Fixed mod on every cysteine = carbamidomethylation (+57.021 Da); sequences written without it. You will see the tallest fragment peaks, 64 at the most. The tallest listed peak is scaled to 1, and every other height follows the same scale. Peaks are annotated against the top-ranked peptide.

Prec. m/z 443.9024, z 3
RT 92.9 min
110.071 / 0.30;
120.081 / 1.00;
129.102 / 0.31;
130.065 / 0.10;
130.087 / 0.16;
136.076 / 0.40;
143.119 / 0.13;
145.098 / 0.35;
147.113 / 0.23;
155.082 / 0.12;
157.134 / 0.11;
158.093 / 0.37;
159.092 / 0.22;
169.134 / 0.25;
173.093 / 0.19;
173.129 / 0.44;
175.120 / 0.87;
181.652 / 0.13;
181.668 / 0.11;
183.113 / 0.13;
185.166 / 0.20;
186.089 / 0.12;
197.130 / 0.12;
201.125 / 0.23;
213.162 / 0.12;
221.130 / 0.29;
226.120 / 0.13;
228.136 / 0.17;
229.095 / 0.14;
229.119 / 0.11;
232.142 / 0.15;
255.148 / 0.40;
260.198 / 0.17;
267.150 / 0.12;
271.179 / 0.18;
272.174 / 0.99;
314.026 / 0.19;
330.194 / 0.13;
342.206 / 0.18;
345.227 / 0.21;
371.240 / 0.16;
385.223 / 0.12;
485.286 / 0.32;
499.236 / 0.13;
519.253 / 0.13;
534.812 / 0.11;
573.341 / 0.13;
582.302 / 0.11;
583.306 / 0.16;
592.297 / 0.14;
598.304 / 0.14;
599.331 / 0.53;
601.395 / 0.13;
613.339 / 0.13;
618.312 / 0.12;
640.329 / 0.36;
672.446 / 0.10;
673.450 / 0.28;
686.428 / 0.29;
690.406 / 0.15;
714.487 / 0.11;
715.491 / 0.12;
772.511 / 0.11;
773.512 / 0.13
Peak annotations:
m/z 175.12: y1
m/z 272.17: y2
m/z 371.24: y3
m/z 485.29: y4
m/z 599.33: y5
m/z 186.09: b2
m/z 255.15: y2-17
m/z 582.30: y5-17
m/z 267.15: b3-18
m/z 158.09: a2
m/z 120.08: imm. F
Match: NAVEGFLNNVPR
ID confidence: 0.99
Bond coverage: 6 of 11 | Protein: Acyl-AMP synthetase (fadD31, I6Y7V6) | Location: 154-165

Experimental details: The sample was prepared from Mycobacterium tuberculosis H37Rv. Cleavage enzyme: trypsin. Spectra from Orbitrap Eclipse.